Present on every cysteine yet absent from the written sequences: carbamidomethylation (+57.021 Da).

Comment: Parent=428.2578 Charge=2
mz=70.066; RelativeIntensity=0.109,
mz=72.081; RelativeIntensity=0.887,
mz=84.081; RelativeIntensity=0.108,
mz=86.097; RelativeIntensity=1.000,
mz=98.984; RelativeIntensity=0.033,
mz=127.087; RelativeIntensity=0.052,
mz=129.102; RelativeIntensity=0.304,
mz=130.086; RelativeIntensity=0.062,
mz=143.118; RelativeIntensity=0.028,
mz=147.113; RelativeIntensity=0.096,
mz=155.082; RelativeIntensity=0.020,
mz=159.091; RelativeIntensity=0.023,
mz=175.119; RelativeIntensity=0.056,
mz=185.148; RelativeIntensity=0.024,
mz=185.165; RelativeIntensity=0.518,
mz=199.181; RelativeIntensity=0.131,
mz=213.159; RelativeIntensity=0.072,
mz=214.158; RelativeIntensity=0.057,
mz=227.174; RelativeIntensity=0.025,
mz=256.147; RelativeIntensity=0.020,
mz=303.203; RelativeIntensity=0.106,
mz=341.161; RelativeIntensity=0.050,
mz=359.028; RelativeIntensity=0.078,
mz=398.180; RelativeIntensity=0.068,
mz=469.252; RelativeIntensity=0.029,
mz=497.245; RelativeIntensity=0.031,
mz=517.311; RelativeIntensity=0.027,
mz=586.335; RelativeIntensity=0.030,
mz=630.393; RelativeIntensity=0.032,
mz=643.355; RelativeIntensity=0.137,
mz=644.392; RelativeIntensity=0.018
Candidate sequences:
1. VLGPWGVK - probable, 95%
Formula: C42H66N10O9 | Monoisotopic mass: 854.5014 Da | Order not fixed by the main ion series: V1-L2, P4-W5, G6-V7
Peak assignments: 70.07 (imm P), 72.08 (imm V), 84.08 (imm K-NH3), 86.10 (imm L/I), 127.09 (internal GP-CO), 129.10 (y1-H2O), 130.09 (y1-NH3), 147.11 (y1), 155.08 (internal GP), 159.09 (imm W), 185.17 (a2), 213.16 (b2), 303.20 (y3), 341.16 (internal GPW), 398.18 (internal GPWG), 586.34 (y5), 643.36 (y6)

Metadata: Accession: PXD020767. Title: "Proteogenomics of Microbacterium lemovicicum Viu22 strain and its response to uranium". Species: Microbacterium sp. LEw-1055. Conditions of this sample: strain: Viu22. Digestion: trypsin. Spectrometer: Q Exactive HF.